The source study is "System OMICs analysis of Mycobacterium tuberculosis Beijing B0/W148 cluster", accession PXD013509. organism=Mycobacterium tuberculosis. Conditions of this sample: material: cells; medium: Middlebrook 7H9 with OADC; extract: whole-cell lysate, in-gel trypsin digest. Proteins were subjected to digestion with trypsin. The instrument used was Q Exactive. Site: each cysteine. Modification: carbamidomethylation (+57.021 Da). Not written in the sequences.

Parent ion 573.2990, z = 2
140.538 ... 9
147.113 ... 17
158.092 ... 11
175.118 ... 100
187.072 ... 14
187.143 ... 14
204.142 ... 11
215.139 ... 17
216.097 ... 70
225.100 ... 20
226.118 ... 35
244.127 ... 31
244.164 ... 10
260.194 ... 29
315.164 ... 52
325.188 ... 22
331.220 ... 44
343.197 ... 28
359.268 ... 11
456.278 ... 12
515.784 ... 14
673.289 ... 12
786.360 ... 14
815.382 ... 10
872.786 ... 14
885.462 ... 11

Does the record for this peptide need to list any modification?
None.

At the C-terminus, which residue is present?
Arginine, R.

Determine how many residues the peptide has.
The peptide has 9 residues.

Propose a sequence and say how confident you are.
DKVIDEDRR
Estimated confidence: 0.99

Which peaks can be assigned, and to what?
175.118 [y1] | 331.220 [y2] | 226.118 [b2-H2O] | 244.127 [b2] | 343.197 [b3] | 325.188 [b3-H2O] | 515.784 [y8^2+] | 456.278 [b4] | 673.289 [y5-NH3] | 158.092 [y1-NH3] | 815.382 [b7]

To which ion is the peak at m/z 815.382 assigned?
The ion b7 accounts for m/z 815.382: the first 7 residues (DKVIDED), charge 1+.

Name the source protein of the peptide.
Serine protease Hip1 (hip1, P9WHR3), residues 403 to 411.

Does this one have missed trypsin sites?
The chain stayed uncut after K2 and R8, which makes 2.